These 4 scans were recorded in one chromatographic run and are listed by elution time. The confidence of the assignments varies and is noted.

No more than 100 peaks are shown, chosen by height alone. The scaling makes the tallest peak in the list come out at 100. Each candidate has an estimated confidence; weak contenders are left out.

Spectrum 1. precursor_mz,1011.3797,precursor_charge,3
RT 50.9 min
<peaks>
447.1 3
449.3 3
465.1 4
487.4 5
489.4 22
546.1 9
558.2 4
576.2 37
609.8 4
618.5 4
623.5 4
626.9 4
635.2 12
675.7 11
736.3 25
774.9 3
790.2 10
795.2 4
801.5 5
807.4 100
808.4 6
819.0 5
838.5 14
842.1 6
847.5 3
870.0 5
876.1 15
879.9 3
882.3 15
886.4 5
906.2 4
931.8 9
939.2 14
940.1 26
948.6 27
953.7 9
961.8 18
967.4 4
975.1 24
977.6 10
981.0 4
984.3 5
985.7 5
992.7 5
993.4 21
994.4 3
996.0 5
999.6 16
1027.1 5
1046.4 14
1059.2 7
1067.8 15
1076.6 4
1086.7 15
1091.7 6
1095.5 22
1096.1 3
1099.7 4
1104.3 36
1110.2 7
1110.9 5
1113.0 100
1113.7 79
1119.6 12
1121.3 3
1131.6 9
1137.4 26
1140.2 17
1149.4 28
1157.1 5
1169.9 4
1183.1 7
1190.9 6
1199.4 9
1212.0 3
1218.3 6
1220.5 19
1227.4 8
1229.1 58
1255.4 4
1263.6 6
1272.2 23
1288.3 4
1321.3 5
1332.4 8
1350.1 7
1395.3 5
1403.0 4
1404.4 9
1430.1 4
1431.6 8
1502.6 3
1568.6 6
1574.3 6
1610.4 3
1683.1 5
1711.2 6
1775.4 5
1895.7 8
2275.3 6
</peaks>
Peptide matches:
* QC[Carbamidomethyl]SC[Carbamidomethyl]VC[Carbamidomethyl]SGGNN[Deamidated]GGGGN[Deamidated]NNVC[Carbamidomethyl]AVAC[Carbamidomethyl]SPGC[Carbamidomethyl]R - about even
* QC[Carbamidomethyl]SC[Carbamidomethyl]VC[Carbamidomethyl]SGGNN[Deamidated]GGGGNN[Deamidated]NVC[Carbamidomethyl]AVAC[Carbamidomethyl]SPGC[Carbamidomethyl]R - less likely
The peaks do not settle the modification site.
Annotation (first sequence): 576.2 (y5) | 736.3 (y6 +C[Carbamidomethyl]) | 807.4 (y7 +A) | 977.6 (y9 +AV) | 1137.4 (y10 +C[Carbamidomethyl]) | 819.0 (y15++) | 847.5 (y16++ +G) | 876.1 (y17++ +G) | 961.8 (y19++ +N[Deamidated]G) | 1199.4 (y24++) | 635.2 (b5) | 795.2 (b6 +C[Carbamidomethyl]) | 882.3 (b7 +S) | 1568.6 (b16) | 1895.7 (b19 +NNV) | 948.6 (b19++) | 1113.0 (b22++ +C[Carbamidomethyl]AV) | 1149.4 (b23++ +A) | 1229.1 (b24++ +C[Carbamidomethyl]) | 558.2 (y5-H2O) | 838.5 (y16-H2O++) | 1104.3 (b22-H2O++) | 1140.2 (b23-H2O++) | 1263.6 (b25-H2O++) | 489.4 (y4 or y9++) | 790.2 (y14++ or y7-NH3) | 939.2 (b8 or b19-H2O++) | 1119.6 (y23++ or y10-H2O) | 808.4 (y7 isotope)

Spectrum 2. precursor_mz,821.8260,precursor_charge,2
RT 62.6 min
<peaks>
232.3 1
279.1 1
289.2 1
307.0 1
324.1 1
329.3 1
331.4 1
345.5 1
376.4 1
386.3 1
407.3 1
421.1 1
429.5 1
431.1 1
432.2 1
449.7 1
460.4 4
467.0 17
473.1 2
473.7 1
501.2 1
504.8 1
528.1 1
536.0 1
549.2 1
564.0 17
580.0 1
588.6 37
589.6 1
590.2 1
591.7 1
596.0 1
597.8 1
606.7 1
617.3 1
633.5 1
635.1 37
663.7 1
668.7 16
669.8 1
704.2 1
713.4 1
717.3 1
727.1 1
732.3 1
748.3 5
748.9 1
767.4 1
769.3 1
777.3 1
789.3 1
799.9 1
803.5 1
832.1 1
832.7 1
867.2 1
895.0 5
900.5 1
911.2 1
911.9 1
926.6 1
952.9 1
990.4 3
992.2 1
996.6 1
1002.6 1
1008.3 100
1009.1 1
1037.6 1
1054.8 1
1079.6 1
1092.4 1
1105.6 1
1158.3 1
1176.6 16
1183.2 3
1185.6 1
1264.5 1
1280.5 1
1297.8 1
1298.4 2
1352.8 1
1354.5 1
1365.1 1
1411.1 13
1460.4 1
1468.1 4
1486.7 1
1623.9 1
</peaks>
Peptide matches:
* C[Pyro-carbamidomethyl]YC[Carbamidomethyl]PAPYC[Carbamidomethyl]QDIGR - more likely than not
Annotation: 460.4 (y4) | 748.3 (y6 +C[Carbamidomethyl]Q) | 1008.3 (y8 +PY) | 1176.6 (y10 +PA) | 588.6 (y10++) | 668.7 (y11++ +C[Carbamidomethyl]) | 467.0 (b3 +C[Pyro-carbamidomethyl]YC[Carbamidomethyl]) | 564.0 (b4 +P) | 635.1 (b5 +A) | 895.0 (b7 +PY) | 1183.2 (b9 +C[Carbamidomethyl]Q) | 1411.1 (b11 +DI) | 990.4 (y8-H2O)

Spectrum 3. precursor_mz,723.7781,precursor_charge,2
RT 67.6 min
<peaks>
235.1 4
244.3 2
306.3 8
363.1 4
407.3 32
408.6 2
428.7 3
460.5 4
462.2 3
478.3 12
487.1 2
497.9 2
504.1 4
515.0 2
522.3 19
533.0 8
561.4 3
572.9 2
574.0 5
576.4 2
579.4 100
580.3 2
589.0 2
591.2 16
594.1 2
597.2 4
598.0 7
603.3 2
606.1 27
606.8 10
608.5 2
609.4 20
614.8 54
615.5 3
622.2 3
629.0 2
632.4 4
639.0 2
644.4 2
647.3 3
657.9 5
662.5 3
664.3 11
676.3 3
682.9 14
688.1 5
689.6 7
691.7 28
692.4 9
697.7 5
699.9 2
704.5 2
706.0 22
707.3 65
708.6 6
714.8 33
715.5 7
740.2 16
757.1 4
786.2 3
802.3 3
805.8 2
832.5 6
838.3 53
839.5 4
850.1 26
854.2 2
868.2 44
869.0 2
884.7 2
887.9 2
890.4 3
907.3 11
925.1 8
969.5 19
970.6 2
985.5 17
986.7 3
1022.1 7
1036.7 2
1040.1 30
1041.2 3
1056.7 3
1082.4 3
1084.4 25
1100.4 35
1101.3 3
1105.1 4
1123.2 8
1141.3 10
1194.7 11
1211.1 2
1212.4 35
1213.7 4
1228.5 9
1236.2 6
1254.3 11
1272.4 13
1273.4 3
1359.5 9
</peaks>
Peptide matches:
* SM[Oxidation]QDMMQGDTMR - more likely than not
* SMQDM[Oxidation]MQGDTMR - less likely
The peaks do not settle the modification site.
Organism: Nephila pilipes
Annotation (first sequence): 306.3 (y2 +MR) | 407.3 (y3 +T) | 522.3 (y4 +D) | 579.4 (y5 +G) | 707.3 (y6 +Q) | 838.3 (y7 +M) | 969.5 (y8 +M) | 1084.4 (y9 +D) | 1212.4 (y10 +Q) | 1359.5 (y11 +M[Oxidation]) | 235.1 (b2 +SM[Oxidation]) | 363.1 (b3 +Q) | 478.3 (b4 +D) | 609.4 (b5 +M) | 740.2 (b6 +M) | 868.2 (b7 +Q) | 1040.1 (b9 +GD) | 1141.3 (b10 +T) | 1272.4 (b11 +M) | 561.4 (y5-H2O) | 591.2 (b5-H2O) | 850.1 (b7-H2O) | 907.3 (b8-H2O) | 1123.2 (b10-H2O) | 1254.3 (b11-H2O) | 714.8 (precursor-H2O++) | 580.3 (y5 isotope) | 839.5 (y7 isotope) | 869.0 (b7 isotope) | 970.6 (y8 isotope) | 1041.2 (b9 isotope) | 1273.4 (b11 isotope)

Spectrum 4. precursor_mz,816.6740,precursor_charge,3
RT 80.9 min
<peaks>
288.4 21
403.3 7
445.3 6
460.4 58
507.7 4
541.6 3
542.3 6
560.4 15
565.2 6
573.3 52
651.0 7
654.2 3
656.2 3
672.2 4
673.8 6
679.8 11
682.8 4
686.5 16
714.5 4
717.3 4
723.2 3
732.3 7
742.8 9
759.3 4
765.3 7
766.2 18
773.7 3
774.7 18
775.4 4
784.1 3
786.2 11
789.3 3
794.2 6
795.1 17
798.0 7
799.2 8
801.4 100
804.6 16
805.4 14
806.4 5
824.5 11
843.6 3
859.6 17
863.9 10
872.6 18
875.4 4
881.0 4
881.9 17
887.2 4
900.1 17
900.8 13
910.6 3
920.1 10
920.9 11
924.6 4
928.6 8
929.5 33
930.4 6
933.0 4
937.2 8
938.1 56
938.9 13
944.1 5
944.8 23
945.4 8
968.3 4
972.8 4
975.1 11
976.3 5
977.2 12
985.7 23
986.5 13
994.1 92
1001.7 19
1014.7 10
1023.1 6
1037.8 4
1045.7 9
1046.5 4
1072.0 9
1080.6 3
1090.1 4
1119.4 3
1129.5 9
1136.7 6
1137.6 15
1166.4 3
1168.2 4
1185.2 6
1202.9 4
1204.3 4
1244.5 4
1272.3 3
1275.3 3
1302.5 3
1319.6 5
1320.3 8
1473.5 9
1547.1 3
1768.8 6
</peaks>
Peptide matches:
* DNQSDN[Deamidated]GQDDNDN[Deamidated]NVDILGDLR - about even
* DNQSDN[Deamidated]GQDDNDNN[Deamidated]VDILGDLR - less likely
* DNQSDNGQ[Deamidated]DDNDN[Deamidated]NVDILGDLR - less likely
The peaks do not settle the modification site.
Organism: Nephila pilipes
Annotation (first sequence): 288.4 (y2 +LR) | 403.3 (y3 +D) | 460.4 (y4 +G) | 573.3 (y5 +L) | 686.5 (y6 +I) | 801.4 (y7 +D) | 900.8 (y8 +V) | 1014.7 (y9 +N) | 1129.5 (y10 +N[Deamidated]) | 679.8 (y12++ +ND) | 795.1 (y14++ +DD) | 944.8 (y17++ +N[Deamidated]GQ) | 445.3 (b4) | 560.4 (b5 +D) | 732.3 (b7 +N[Deamidated]G) | 1204.3 (b11) | 1319.6 (b12 +D) | 774.7 (b14++ +N[Deamidated]N) | 824.5 (b15++ +V) | 881.9 (b16++ +D) | 938.1 (b17++ +I) | 1137.6 (b21++) | 786.2 (y14-H2O++) | 542.3 (b5-H2O) | 1302.5 (b12-NH3) | 766.2 (b14-H2O++) | 929.5 (b17-H2O++) | 1072.0 (b20-H2O++)

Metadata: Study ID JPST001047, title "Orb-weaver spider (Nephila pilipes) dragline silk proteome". This one is from Nephila pilipes. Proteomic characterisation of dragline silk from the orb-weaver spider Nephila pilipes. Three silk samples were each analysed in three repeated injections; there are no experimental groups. The proteins underwent trypsin digestion. Spectrometer: LTQ Orbitrap. The fragment scans are low resolution (about ±0.5 m/z).